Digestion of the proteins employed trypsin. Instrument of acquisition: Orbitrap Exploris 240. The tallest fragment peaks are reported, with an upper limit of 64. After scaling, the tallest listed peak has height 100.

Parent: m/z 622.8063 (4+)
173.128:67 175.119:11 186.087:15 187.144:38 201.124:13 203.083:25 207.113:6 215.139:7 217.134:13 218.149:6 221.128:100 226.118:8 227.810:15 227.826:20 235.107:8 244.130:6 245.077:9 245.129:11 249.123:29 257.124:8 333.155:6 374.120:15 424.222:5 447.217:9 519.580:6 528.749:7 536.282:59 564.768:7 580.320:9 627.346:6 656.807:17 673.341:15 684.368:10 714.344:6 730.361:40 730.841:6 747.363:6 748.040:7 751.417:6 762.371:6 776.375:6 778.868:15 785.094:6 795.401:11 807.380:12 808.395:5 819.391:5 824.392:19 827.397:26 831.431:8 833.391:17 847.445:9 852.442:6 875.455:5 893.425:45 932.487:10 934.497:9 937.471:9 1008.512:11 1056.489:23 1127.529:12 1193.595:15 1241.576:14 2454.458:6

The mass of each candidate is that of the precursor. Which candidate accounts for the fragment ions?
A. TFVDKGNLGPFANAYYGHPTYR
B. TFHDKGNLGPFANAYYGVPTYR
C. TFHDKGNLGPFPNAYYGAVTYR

Best fit: A
b and y ions with a match: 20 for A, 4 for B and 3 for C.

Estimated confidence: 99%
Annotated peaks:
y1 175.119
internal-AN 186.087
internal-AY-CO 207.113
internal-PF-CO 217.134
a2 221.128
internal-AY 235.107
internal-DK 244.130
internal-PF 245.129
b2 249.123
internal-ANA 257.124
internal-FAN 333.155
y7^2+ 447.217
y13^3+ 519.580
y8^2+ 528.749
y4 536.282
y11^2+ 656.807
y5 673.341
y19^3+ 714.344
y6 730.361
y20^3+ 747.363
b7 762.371
y13^2+ 778.868
y14^2+ 807.380
b8 875.455
y7 893.425
b9 932.487
y8 1056.489
y9 1127.529
y10 1241.576